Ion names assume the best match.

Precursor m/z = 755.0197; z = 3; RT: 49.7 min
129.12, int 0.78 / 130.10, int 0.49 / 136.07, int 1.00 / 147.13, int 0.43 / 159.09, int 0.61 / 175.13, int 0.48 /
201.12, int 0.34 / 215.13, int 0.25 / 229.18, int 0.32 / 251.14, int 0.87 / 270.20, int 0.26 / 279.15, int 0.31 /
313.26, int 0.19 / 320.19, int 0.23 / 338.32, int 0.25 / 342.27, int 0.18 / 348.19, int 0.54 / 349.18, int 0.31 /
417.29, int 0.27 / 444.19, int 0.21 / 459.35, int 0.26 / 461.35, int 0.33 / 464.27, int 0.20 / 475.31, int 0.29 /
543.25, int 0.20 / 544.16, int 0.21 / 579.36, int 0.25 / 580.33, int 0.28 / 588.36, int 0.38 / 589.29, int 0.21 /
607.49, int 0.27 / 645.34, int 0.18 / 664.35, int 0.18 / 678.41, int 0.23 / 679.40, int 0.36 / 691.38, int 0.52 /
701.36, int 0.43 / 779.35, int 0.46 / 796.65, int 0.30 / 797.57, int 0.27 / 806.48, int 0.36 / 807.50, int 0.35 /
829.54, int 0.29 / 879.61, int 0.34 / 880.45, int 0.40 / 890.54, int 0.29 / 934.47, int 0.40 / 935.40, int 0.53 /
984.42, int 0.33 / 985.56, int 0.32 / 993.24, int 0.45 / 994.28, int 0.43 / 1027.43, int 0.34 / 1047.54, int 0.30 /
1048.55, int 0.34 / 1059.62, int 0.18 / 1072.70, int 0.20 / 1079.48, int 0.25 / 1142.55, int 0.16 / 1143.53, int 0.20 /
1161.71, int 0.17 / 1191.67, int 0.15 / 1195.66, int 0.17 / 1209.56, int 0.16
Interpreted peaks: y1 +R = 175.13 | y2 +Y = 338.32 | y3 +H = 475.31 | y4 +L = 588.36 | y5 +L = 701.36 | y6 +Q = 829.54 | y9 +ADG = 1072.70 | y10²⁺ +S = 580.33 | y16²⁺ = 993.24 | b2 +DY = 279.15 | b9 = 1191.67 | y2-H2O = 320.19 | y10-NH3 = 1142.55 | a2 = 251.14 | imm(Y) = 136.07
ID: DYEVYRDYSADGQLLHYR
Chance of being right: 99%
Calculated mass: 2262.0342 Da
Matched intensity: 27%
Bonds covered: 9 of 17
From protein: Rho GTPase-activating protein 39 (Arhgap39, P59281)
Taxon: Mus musculus
Neutral mass: 2262.037 Da
Residues whose order the peaks leave open: D1-Y2, E3-Y8, A10-G12

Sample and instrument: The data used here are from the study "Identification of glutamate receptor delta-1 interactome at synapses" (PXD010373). This sample is of Mus musculus origin. Sample details: strain: Swiss; material: brain synaptic membrane fraction; time: postnatal day 15; extract: immunoprecipitation, on-bead tryptic digest. Protease used: trypsin. Spectra from Orbitrap Fusion Lumos, fragmentation method HCD. Fragments were measured at unit resolution, so match them within 0.5 m/z.